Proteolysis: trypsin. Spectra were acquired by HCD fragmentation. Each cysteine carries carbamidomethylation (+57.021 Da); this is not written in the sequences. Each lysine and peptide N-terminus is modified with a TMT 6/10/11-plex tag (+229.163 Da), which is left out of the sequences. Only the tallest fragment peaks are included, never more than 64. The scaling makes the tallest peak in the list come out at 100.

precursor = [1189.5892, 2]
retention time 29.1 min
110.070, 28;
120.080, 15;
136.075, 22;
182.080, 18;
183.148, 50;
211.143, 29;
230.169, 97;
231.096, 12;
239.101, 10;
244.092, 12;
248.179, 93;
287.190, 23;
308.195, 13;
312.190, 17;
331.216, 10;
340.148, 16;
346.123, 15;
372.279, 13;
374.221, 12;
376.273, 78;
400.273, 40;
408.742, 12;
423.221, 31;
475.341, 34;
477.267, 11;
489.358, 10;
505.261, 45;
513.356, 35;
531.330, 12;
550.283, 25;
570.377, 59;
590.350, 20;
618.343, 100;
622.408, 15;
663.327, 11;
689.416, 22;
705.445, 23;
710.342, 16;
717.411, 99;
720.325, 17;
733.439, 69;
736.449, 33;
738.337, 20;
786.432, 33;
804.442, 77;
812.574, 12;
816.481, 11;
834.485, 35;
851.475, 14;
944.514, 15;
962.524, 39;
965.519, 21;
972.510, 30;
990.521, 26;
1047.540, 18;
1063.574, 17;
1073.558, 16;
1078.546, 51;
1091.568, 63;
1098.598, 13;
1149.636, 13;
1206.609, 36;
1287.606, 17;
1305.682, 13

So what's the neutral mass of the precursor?
It is 2377.164 Da, since (m/z − 1.00728) × 2 gives that value.

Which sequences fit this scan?
1. GSMLVSWTPPLDNGGSPITGY, 99%

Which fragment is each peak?
imm. Y	136.08
y1	182.08
tag ion	230.17
y2	239.10
b1	287.19
int PPL	308.20
int PIT	312.19
y3	340.15
b2	374.22
int PPLD	423.22
a3	477.27
b3	505.26
y5	550.28
a4	590.35
b4	618.34
a5	689.42
b5	717.41
b6-H2O	786.43
b6	804.44
a7	962.52
b7-H2O	972.51
b7	990.52
a8	1063.57
b8-H2O	1073.56
b8	1091.57
y13	1287.61